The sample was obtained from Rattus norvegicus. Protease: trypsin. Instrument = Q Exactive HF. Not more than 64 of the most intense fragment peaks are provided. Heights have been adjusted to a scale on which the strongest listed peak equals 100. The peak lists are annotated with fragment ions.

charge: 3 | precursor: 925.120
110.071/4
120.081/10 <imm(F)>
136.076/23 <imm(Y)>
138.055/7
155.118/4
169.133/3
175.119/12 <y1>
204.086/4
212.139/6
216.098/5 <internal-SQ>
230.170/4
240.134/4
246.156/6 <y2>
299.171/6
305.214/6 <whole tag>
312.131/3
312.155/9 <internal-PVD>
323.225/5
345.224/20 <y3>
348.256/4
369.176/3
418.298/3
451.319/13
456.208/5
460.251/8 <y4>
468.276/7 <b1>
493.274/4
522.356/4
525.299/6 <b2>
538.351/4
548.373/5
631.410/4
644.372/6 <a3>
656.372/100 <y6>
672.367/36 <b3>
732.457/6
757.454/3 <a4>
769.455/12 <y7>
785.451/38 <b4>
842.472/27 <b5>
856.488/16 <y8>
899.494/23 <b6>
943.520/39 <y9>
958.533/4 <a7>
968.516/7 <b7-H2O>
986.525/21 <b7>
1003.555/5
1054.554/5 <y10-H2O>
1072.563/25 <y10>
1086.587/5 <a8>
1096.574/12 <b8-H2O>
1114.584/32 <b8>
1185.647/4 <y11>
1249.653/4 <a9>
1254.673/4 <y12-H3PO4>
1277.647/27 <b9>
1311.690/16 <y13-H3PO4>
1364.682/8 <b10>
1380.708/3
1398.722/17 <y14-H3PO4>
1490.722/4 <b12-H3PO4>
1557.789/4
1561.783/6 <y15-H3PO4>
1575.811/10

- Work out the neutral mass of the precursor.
  Take the m/z, subtract 1.00728, multiply what remains by 3, and you get 2772.338 Da.

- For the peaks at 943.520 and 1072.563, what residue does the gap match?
  For a gap of 129.043, the match is glutamate (E), with residue mass 129.043.

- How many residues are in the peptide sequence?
  Residue count: 23.

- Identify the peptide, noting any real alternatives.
  (+304.21)-YGFLGGSQYSGS(+79.97)LESSIPVDVAR
ID confidence: 0.99

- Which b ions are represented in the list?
  b1, b2, b3, b4, b5, b6, b7, b8, b9 and b10.

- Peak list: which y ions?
  y1, y2, y3, y4, y6, y7, y8, y9, y10 and y11.

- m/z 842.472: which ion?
  Identity of m/z 842.472: b5 - the first 5 residues (YGFLG), charge 1+.

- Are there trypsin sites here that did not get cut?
  It has none.